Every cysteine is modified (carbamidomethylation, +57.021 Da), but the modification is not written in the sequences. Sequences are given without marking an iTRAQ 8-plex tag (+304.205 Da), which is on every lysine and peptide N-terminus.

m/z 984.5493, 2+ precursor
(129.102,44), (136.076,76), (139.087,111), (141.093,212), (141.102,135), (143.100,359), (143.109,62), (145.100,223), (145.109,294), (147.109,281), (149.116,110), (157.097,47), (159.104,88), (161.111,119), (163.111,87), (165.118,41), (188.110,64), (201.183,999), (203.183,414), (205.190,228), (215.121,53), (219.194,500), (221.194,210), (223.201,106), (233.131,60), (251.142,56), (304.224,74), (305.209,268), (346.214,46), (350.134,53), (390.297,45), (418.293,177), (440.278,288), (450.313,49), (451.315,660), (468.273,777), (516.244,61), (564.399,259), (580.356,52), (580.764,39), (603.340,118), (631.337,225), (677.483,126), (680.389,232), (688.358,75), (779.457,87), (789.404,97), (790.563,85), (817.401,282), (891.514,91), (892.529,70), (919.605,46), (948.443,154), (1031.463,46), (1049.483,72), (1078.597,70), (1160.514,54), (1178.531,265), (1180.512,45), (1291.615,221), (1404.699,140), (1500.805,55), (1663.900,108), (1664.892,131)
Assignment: YYGEMTELLLK [very high, 99%]
Elemental formula: C77[13C]14H146N18[15N]2O25S; Calculated mass: 1967.0899 Da; Mass error: -3.0 ppm; Intensity explained: 41%; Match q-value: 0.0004; From protein: phosphoribulokinase (prk, B0JPU3); Position in protein: 283-293; Organism: Microcystis aeruginosa; Measured neutral mass: 1967.084 Da
Fragment assignments:
(129.102,44) = none, (136.076,76) = imm Y, (139.087,111) = none, (141.093,212) = none, (141.102,135) = none, (143.100,359) = none, (143.109,62) = none, (145.100,223) = none, (145.109,294) = none, (147.109,281) = none, (149.116,110) = none, (157.097,47) = none, (159.104,88) = none, (161.111,119) = none, (163.111,87) = none, (165.118,41) = none, (188.110,64) = none, (201.183,999) = none, (203.183,414) = none, (205.190,228) = none, (215.121,53) = none, (219.194,500) = none, (221.194,210) = none, (223.201,106) = none, (233.131,60) = none, (251.142,56) = none, (304.224,74) = none, (305.209,268) = intact tag, (346.214,46) = none, (350.134,53) = int. YGE, (390.297,45) = none, (418.293,177) = none, (440.278,288) = a1, (450.313,49) = none, (451.315,660) = y1, (468.273,777) = b1, (516.244,61) = none, (564.399,259) = y2, (580.356,52) = none, (580.764,39) = none, (603.340,118) = a2, (631.337,225) = b2, (677.483,126) = y3, (680.389,232) = none, (688.358,75) = b3, (779.457,87) = none, (789.404,97) = a4, (790.563,85) = y4, (817.401,282) = b4, (891.514,91) = none, (892.529,70) = none, (919.605,46) = y5, (948.443,154) = b5, (1031.463,46) = b6-H2O, (1049.483,72) = b6, (1078.597,70) = none, (1160.514,54) = b7-H2O, (1178.531,265) = b7, (1180.512,45) = none, (1291.615,221) = b8, (1404.699,140) = b9, (1500.805,55) = y10, (1663.900,108) = none, (1664.892,131) = none

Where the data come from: Sample: Microcystis aeruginosa. Cells ground in liquid nitrogen, TCA/acetone precipitation, SDT lysis, FASP trypsin digestion, 8-plex iTRAQ labelling, pooled, SCX fractionation into 15 fractions, C18 nanoLC-MS/MS (60 min) on Q Exactive, positive mode, top-10 HCD. Sample conditions: strain: FACHB-905; material: cells; medium: BG-11 with varied phosphorus; time: 7 days; mixed conditions: phosphorus 5.4 mg/L (2 replicates), 0.054 mg/L (3 replicates), 0 mg/L (3 replicates); fraction: SCX fraction 5. Proteins were cut into peptides with trypsin. Fragmentation: HCD; instrument: Q Exactive HF.